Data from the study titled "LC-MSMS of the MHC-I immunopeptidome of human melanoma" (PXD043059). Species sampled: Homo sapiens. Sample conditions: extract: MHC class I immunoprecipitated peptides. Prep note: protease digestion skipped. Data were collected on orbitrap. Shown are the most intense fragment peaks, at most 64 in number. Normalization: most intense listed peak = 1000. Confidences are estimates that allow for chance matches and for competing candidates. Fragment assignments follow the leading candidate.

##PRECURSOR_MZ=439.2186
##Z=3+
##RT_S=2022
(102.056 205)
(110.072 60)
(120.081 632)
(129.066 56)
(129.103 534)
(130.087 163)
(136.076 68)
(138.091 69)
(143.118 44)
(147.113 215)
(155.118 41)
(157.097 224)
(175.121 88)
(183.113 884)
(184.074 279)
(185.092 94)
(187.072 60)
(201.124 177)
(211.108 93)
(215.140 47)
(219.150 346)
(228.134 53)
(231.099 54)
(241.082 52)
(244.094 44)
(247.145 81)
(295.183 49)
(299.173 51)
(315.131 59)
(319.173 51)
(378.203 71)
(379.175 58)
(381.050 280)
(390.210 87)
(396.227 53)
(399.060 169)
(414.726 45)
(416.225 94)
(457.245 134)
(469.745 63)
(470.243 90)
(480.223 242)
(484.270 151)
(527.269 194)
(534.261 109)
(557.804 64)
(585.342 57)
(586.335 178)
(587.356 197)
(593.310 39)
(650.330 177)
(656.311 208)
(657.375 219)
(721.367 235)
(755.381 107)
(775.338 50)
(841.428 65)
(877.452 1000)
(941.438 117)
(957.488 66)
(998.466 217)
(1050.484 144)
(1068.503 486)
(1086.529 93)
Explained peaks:
120.081 imm(F)
219.150 a2
998.466 y10
656.311 y6
102.056 imm(E)
527.269 y5
941.438 y9
755.381 y7
175.121 y1
390.210 y4
247.145 b2
110.072 imm(H)
315.131 int. AGGE
228.134 int. VAG
319.173 y3
244.094 int. GGE
First choice: FVAGGEVEHASGR [0.99]
Molecular formula: C56H86N18O19
Calculated monoisotopic mass: 1314.6317 Da
Matched intensity: 24%
Bonds covered: 9 of 12
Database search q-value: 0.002
Protein's organism: Homo sapiens
Neutral mass: 1314.634 Da
Order not fixed by the main ion series: F1-V2, G5-E6, S11-G12